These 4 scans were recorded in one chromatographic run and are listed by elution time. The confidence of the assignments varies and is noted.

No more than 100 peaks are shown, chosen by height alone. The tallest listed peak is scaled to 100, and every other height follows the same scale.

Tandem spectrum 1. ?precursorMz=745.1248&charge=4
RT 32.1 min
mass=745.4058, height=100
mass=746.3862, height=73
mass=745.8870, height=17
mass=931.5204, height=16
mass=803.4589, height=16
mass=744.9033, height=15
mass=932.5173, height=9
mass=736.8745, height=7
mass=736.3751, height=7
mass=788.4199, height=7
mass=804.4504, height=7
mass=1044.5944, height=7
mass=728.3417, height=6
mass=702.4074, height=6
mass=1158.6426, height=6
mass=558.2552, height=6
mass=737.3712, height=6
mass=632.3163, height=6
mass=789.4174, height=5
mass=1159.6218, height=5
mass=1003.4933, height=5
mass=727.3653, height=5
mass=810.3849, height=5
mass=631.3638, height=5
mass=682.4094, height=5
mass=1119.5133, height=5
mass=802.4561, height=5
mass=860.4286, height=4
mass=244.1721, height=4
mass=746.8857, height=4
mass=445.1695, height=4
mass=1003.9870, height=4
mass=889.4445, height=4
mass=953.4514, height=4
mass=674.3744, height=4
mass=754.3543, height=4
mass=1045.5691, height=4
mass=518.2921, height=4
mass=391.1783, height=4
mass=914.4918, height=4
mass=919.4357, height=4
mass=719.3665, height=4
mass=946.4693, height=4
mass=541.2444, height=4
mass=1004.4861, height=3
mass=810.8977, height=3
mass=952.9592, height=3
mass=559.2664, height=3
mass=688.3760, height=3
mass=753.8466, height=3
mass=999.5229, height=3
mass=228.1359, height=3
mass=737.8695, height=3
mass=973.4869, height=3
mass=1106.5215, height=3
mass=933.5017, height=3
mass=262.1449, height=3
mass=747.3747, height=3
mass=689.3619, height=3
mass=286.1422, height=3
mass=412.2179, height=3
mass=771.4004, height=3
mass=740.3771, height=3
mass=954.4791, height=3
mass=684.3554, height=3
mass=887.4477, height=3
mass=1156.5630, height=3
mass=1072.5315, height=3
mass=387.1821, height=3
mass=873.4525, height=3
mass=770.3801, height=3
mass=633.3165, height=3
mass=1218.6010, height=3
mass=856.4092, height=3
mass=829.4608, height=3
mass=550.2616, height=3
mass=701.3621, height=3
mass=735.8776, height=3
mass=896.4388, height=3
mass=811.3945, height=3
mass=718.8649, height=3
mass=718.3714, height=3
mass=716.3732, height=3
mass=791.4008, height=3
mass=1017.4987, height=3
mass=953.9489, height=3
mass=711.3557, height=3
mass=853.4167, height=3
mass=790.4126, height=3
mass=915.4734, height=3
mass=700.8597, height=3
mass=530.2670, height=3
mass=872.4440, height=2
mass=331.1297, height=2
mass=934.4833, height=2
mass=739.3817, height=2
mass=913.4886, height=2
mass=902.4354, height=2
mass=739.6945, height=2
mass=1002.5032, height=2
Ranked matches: unknown

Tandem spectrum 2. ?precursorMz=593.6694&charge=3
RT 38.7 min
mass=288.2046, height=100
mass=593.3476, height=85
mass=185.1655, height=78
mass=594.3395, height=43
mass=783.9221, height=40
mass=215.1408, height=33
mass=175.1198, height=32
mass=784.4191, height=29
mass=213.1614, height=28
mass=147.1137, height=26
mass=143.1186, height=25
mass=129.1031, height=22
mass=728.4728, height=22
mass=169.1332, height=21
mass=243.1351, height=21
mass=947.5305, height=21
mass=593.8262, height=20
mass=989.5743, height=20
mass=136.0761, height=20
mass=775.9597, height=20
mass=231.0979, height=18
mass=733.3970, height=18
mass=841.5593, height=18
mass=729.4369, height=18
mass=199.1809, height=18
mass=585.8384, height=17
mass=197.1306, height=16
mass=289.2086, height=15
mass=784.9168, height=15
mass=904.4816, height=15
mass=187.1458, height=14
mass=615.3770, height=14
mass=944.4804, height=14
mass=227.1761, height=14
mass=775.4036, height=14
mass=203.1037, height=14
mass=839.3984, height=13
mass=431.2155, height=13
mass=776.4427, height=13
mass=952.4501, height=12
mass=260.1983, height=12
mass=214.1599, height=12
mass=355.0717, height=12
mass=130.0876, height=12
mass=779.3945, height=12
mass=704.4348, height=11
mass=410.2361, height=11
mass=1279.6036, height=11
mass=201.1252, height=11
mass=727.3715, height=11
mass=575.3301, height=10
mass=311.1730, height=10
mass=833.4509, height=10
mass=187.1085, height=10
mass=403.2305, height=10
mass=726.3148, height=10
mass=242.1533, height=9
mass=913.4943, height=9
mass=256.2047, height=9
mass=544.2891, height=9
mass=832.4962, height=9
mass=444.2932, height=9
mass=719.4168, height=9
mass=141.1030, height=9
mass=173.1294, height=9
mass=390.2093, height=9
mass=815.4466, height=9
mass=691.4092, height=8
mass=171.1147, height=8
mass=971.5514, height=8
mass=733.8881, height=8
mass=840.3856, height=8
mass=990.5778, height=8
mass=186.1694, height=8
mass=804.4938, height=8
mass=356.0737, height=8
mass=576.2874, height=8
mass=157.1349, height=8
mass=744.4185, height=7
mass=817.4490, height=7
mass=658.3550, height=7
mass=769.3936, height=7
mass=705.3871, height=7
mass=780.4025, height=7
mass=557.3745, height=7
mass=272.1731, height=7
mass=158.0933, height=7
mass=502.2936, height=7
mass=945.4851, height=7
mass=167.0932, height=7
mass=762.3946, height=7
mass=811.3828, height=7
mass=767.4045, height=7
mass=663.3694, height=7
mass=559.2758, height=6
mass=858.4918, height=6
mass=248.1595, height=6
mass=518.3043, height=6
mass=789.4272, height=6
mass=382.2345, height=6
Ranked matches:
- IVTGGSDNH[Carbamidomethyl]LILVDLR, fair, 65%
- IVTGGSD[Carbamidomethyl]NHLILVDLR, speculative, 5%
Fragment assignments under the best match: 288.2046 = y2 | 185.1655 = a2 | 783.9221 = y14++ | 175.1198 = y1 | 784.4191 = y14++ isotope | 213.1614 = b2 | 728.4728 = y6 | 243.1351 = y4-NH3++ | 733.3970 = y13++ | 841.5593 = y7 | 289.2086 = y2 isotope | 784.9168 = y14++ 2nd isotope | 615.3770 = y5 | 775.4036 = y14-NH3++ | 410.2361 = b5-H2O | 575.3301 = y9++ | 833.4509 = y15++ | 403.2305 = y3 | 186.1694 = a2 isotope | 158.0933 = y1-NH3 | 502.2936 = y4

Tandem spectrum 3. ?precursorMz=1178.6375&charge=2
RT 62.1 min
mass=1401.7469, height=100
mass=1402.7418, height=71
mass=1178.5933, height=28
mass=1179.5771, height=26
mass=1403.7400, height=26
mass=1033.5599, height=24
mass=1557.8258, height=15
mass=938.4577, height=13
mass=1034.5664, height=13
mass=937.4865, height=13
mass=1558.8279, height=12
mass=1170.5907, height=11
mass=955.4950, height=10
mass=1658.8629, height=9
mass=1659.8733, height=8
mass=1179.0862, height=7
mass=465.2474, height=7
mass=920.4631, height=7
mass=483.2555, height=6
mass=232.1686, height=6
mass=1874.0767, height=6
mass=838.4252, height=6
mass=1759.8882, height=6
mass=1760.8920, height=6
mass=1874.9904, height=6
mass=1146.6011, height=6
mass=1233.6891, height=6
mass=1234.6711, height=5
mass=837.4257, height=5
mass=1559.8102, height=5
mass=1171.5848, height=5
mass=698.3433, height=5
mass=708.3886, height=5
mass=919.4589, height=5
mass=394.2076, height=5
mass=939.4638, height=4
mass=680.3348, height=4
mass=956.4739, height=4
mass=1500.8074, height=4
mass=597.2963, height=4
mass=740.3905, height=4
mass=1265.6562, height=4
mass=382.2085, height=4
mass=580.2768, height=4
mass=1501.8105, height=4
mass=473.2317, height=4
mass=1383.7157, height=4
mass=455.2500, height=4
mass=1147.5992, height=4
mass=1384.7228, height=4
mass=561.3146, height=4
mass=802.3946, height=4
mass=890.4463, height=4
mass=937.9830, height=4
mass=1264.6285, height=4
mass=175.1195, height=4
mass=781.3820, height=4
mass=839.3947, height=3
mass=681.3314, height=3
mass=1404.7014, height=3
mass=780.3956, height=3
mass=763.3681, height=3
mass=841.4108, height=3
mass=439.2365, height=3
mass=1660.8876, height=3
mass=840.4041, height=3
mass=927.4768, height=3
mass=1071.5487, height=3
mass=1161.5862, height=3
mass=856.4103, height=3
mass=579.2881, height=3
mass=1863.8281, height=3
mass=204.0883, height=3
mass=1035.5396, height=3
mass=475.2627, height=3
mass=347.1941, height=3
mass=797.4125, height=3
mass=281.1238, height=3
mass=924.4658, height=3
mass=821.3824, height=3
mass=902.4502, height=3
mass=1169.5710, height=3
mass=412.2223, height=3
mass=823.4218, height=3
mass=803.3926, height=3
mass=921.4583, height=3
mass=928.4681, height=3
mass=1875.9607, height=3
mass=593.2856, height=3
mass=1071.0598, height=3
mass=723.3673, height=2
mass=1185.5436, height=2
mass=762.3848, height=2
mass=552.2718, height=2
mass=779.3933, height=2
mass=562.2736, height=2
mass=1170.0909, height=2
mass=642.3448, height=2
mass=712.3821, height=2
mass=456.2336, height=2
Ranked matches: unassigned

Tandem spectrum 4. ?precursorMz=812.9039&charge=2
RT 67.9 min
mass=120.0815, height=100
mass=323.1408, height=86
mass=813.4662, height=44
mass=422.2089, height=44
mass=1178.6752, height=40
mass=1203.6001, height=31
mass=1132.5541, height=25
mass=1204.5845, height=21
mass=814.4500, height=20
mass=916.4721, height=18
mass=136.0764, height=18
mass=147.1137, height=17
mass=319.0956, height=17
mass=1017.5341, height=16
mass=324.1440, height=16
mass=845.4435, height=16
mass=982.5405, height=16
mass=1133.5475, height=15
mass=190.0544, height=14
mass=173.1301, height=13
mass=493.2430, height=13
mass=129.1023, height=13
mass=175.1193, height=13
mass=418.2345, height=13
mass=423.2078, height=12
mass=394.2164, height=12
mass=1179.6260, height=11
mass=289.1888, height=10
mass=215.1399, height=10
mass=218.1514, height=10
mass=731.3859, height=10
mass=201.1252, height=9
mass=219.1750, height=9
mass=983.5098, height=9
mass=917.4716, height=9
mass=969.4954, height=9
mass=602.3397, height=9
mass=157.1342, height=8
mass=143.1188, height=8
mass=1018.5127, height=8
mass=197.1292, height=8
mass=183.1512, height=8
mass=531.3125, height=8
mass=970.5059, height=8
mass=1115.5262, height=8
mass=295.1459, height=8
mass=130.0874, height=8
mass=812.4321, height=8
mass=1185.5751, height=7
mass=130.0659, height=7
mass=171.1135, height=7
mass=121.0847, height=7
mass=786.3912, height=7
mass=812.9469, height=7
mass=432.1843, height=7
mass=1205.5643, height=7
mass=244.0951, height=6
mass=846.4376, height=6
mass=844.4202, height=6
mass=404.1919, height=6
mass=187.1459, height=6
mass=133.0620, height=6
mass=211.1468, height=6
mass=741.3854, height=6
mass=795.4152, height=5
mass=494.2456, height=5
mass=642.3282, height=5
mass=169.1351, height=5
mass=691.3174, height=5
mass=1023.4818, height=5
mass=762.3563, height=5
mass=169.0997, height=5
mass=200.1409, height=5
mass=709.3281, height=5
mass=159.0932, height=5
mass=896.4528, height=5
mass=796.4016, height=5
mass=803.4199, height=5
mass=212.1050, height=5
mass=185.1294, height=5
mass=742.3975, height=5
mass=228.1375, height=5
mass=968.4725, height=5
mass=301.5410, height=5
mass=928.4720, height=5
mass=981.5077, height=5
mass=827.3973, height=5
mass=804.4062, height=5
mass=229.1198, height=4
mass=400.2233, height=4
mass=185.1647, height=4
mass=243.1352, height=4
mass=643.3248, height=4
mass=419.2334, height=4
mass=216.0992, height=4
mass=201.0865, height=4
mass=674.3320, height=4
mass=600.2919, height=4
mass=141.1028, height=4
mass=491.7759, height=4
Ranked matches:
- [Formyl]-FFVADTANEALEAAK, good, 90%
Modified residues: formylation on the N-terminus; Mass error: +9.3 ppm; Matched intensity: 56%; Bond coverage: 13 of 14; Protein: Succinate--CoA ligase [GDP-forming] subunit beta, mitochondrial (SUCLG2, Q96I99); Organism: Homo sapiens
Fragment assignments: 120.0815 = immonium F | 323.1408 = b2 | 422.2089 = b3 | 1203.6001 = y12 | 1132.5541 = y11 | 916.4721 = y9 | 147.1137 = y1 | 1017.5341 = y10 | 324.1440 = b2 isotope | 845.4435 = y8 | 1133.5475 = y11 isotope | 493.2430 = b4 | 129.1023 = y1-H2O | 418.2345 = y4 | 394.2164 = a3 | 289.1888 = y3 | 215.1399 = int. LE-CO | 218.1514 = y2 | 731.3859 = y7 | 201.1252 = y2-NH3 | 917.4716 = y9 isotope | 602.3397 = y6 | 157.1342 = int. AL-CO | 143.1188 = int. VA-CO | 531.3125 = y5 | 1115.5262 = y11-NH3 | 295.1459 = a2 | 130.0874 = y1-NH3 | 1185.5751 = y12-H2O | 171.1135 = int. VA | 121.0847 = immonium F isotope | 244.0951 = int. NE | 404.1919 = b3-H2O | 494.2456 = b4 isotope | 691.3174 = b6-H2O | 762.3563 = b7-H2O | 200.1409 = y2-H2O | 709.3281 = b6 | 185.1294 = int. AL | 400.2233 = y4-H2O | 243.1352 = int. LE | 216.0992 = int. NE-CO | 201.0865 = int. EA

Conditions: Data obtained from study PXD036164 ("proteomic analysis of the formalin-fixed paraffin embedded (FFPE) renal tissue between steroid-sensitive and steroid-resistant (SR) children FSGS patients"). The sample analysed here came from Homo sapiens. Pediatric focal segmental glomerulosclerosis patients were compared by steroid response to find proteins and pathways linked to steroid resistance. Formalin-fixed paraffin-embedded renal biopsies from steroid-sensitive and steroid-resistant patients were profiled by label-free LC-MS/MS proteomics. Proteolysis was carried out with trypsin. Fragmentation by HCD; spectra measured on Q Exactive HF.